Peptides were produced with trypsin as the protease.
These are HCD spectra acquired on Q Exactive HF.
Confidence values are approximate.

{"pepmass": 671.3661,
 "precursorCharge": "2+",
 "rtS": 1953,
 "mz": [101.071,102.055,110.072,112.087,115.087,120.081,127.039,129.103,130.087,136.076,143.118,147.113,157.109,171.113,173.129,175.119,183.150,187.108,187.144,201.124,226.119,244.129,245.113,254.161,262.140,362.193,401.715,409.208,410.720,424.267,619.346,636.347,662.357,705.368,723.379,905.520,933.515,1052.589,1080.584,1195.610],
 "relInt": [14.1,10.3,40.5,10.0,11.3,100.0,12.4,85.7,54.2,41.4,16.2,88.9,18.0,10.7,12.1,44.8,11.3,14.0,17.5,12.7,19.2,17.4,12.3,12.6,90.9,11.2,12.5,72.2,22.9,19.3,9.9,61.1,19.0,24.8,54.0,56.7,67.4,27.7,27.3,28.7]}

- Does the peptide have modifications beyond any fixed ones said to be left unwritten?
  No, there is none to report.

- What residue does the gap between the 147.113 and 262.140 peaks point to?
  The interval measures 115.027 and matches aspartate (D), residue mass 115.027.

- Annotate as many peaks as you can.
  147.11: y(1) | 262.14: y(2) | 409.21: y(3) | 619.35: y(5) | 254.16: b(2) | 424.27: b(4) | 636.35: b(6) | 723.38: b(7) | 362.19: b(7)++ | 410.72: b(8)++ | 933.52: b(9) | 1080.58: b(10) | 1195.61: b(11) | 129.10: y(1)-H2O | 130.09: y(1)-NH3 | 244.13: y(2)-H2O | 245.11: y(2)-NH3 | 705.37: b(7)-H2O | 401.72: b(8)-H2O++ | 905.52: a(9) | 1052.59: a(10) | 662.36: parent-H2O++ | 143.12: internal GL-CO | 171.11: internal GL | 112.09: Imm-R-NH3 | 120.08: Imm-F

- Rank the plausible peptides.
  RPGLPDSPIFDK [almost certain]

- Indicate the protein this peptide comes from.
  Alpha-glucosidase MAL32 (MAL32, P38158, Saccharomyces cerevisiae), residues 222 to 233 (shared; other genes: 1).

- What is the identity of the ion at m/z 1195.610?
  Identity of m/z 1195.610: b(11) - the first 11 residues (RPGLPDSPIFD), charge 1+.

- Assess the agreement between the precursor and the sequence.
  That is an error of +6.6 ppm, since the calculated m/z is 671.3617.

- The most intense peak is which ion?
  m/z: 120.081 | Ion: Imm-F | Description: the immonium ion of phenylalanine